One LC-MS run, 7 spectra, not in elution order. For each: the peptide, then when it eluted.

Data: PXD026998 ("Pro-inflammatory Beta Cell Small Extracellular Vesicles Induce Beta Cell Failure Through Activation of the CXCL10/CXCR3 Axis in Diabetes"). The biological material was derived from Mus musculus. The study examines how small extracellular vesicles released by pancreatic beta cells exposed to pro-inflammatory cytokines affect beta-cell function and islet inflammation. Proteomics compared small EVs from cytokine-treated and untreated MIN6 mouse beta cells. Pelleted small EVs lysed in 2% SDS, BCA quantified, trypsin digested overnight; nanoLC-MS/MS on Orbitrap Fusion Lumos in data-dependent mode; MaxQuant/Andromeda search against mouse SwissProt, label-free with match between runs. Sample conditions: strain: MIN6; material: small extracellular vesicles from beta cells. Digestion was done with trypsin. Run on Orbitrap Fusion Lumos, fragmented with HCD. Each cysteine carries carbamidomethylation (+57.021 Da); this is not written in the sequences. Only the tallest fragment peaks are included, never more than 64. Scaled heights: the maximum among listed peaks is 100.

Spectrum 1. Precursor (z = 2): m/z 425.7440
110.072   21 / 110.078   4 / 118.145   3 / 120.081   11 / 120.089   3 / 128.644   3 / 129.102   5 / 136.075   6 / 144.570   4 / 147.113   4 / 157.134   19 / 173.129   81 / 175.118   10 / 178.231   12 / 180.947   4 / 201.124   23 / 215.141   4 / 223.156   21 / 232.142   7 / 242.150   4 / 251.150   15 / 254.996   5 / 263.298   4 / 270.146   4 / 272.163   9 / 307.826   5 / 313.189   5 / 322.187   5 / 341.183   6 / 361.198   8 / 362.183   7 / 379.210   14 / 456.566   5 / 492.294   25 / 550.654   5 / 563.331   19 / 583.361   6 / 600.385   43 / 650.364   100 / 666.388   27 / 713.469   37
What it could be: {"SLSALFGR": "99%"}
Fragment matches:
120.081: F immonium
173.129: a2
175.118: y1
201.124: b2
232.142: y2
270.146: b3-H2O
272.163: LSA internal
341.183: b4-H2O
361.198: y3-H2O
362.183: y3-NH3
379.210: y3
492.294: y4
563.331: y5
650.364: y6
Recorded at 66.3 min

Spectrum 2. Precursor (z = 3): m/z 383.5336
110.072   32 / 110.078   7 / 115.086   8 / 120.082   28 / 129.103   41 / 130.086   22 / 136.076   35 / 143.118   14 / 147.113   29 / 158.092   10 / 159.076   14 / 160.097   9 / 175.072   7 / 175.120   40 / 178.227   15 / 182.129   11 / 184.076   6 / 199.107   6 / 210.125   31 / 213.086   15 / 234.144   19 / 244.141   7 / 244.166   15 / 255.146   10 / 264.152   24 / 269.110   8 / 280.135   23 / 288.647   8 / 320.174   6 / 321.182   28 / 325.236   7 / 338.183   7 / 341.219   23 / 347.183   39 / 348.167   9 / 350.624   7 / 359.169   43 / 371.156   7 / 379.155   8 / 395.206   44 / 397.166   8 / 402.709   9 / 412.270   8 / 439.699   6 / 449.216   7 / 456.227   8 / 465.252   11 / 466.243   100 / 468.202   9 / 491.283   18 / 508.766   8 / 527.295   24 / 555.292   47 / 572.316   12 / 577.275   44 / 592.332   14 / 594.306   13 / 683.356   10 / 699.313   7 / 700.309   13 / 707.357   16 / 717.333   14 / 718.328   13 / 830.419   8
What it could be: {"DSRPVQAGYR": "99%"}
Fragment matches:
136.076: Y immonium
158.092: y1-NH3
175.072: a2
175.120: y1
244.141: SR internal
320.174: y2-H2O
338.183: y2
347.183: y6(2+)
359.169: b3
395.206: y3
449.216: y4-NH3
456.227: b4
465.252: y8-NH3(2+)
466.243: y4
508.766: y9-NH3(2+)
527.295: a5
555.292: b5
577.275: y5-NH3
594.306: y5
683.356: b6
Recorded at 21.9 min

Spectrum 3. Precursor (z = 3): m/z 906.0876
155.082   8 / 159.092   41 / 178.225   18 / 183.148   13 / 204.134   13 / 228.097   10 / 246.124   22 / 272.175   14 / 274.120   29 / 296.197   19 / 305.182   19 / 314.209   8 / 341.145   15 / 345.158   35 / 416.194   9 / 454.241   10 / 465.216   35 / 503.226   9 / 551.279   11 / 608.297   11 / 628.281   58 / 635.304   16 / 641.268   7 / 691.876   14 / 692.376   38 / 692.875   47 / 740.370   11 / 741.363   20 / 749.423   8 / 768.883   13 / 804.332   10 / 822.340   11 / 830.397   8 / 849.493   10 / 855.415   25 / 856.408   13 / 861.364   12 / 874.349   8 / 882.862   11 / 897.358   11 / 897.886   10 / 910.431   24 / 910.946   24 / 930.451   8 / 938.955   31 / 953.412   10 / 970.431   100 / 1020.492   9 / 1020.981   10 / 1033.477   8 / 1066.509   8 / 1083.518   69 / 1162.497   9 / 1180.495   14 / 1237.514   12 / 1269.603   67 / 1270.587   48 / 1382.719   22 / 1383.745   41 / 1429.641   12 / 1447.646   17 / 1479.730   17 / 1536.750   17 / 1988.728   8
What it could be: {"SWAASSSYGPGEGPIWLDNIYCTGK": "99%"}
Fragment matches:
155.082: GP internal
159.092: W immonium
204.134: y2
246.124: a2
274.120: b2
305.182: y3
341.145: GPGE internal
345.158: b3
416.194: b4
465.216: y4
503.226: b5
628.281: y5
635.304: y10(2+)
740.370: y12(2+)
741.363: y6
768.883: y13(2+)
822.340: b8-H2O
855.415: y7
897.358: b9
910.431: y16(2+)
930.451: y17-NH3(2+)
938.955: y17(2+)
953.412: y8-NH3
970.431: y8
1020.492: y18(2+)
1066.509: y9-NH3
1083.518: y9
1162.497: b12-H2O
1180.495: b12
1237.514: b13
1269.603: y10
1429.641: b15-H2O
1447.646: b15
1479.730: y12
1536.750: y13
Recorded at 87.2 min

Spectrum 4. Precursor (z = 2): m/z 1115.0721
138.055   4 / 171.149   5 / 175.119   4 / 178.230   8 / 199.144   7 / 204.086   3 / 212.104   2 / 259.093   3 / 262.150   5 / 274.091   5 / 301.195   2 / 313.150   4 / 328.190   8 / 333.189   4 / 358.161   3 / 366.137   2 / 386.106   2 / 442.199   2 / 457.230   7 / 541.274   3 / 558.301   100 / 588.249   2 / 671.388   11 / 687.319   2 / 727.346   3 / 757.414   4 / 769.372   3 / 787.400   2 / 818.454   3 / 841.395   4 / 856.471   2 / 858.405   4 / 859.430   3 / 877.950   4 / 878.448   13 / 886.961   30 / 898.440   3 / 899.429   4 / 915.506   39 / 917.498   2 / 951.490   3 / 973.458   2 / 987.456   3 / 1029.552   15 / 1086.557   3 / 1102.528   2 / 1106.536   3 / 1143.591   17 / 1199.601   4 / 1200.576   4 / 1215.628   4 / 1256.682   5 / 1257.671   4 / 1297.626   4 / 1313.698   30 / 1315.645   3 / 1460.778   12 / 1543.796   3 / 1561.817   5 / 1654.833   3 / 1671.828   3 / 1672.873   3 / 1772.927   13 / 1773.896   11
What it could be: {"VVEEPNTFGLNNPFLPQASR": "99%"}
Fragment matches:
171.149: a2
175.119: y1
199.144: b2
212.104: PN internal
259.093: EE internal
262.150: y2
313.150: PNT internal
328.190: b3
333.189: y3
358.161: VEE internal
457.230: b4
541.274: y5-NH3
558.301: y5
671.388: y6
769.372: b7
818.454: y7
877.950: y16-H2O(2+)
878.448: y16-NH3(2+)
886.961: y16(2+)
898.440: b8-H2O
899.429: b8-NH3
915.506: y8
951.490: y17(2+)
973.458: b9
1029.552: y9
1086.557: b10
1106.536: precursor-NH3(2+)
1143.591: y10
1200.576: b11
1256.682: y11
1297.626: b12-NH3
1313.698: y12
1460.778: y13
1543.796: y14-H2O
1561.817: y14
1654.833: b15-NH3
1671.828: b15
1772.927: y16
Recorded at 84.2 min

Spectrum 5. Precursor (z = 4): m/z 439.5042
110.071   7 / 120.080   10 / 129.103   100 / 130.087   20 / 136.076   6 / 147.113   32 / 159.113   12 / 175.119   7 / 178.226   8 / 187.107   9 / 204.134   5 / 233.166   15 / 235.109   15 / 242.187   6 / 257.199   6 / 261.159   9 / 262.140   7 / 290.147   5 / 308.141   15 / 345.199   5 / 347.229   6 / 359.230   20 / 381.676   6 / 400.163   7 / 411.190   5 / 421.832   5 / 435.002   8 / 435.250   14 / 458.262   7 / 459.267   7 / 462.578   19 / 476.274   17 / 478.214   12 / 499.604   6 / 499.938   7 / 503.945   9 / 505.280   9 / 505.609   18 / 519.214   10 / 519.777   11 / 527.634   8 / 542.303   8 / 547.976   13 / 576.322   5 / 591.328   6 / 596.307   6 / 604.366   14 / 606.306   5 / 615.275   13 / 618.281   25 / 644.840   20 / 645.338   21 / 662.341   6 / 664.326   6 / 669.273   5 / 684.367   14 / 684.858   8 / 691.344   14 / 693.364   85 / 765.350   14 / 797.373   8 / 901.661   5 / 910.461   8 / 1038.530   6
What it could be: {"LKKPPTDEELKETVK": "99%"}
Fragment matches:
129.103: y1-H2O
130.087: y1-NH3
147.113: y1
242.187: b2
257.199: KK internal
347.229: y3
359.230: y6(2+)
411.190: PPTD internal
435.002: precursor-H2O(4+)
435.250: precursor-NH3(4+)
458.262: y4-H2O
462.578: y12(3+)
476.274: y4
503.945: b13(3+)
505.280: y13(3+)
519.777: b9(2+)
547.976: y14(3+)
576.322: b10(2+)
596.307: y10(2+)
604.366: y5
644.840: y11(2+)
645.338: y11(2+) M+1
669.273: PPTDEE internal
684.367: y12-H2O(2+)
684.858: y12-NH3(2+)
693.364: y12(2+)
Recorded at 33.5 min

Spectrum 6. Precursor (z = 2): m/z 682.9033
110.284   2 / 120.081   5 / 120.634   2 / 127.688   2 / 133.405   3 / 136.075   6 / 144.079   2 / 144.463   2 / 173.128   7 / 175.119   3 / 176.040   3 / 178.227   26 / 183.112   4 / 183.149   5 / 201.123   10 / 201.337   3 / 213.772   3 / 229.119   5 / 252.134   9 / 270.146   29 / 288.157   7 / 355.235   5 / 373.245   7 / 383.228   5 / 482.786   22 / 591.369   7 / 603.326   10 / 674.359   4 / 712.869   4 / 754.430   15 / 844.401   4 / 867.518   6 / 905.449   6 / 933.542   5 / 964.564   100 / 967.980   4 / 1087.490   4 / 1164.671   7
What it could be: {"LSSLPLYGVLFR": "99%"}
Fragment matches:
120.081: F immonium
136.075: Y immonium
173.128: a2
175.119: y1
183.112: b2-H2O
201.123: b2
270.146: b3-H2O
288.157: b3
383.228: b4-H2O
482.786: y8(2+)
591.369: y5
754.430: y6
867.518: y7
964.564: y8
1164.671: y10
Recorded at 93.2 min

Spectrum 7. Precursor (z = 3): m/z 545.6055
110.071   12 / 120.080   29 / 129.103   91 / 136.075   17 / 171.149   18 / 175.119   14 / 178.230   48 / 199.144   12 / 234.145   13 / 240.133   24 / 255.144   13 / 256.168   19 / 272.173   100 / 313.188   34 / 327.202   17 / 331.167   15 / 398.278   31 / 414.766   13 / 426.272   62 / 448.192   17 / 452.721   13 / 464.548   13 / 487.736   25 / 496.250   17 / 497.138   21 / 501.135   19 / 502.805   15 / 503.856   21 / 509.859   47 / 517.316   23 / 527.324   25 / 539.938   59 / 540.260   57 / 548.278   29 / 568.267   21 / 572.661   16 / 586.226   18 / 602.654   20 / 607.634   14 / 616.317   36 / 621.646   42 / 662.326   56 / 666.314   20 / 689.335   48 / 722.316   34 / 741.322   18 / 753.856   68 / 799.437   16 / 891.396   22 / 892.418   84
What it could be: {"KECVVKDNNFEPR": "99%"}
Fragment matches:
120.080: F immonium
175.119: y1
240.133: b2-H2O
255.144: y2-NH3
272.173: y2
548.278: y4
616.317: b5
662.326: y5
689.335: y11(2+)
753.856: y12(2+)
891.396: y7
Recorded at 31.7 min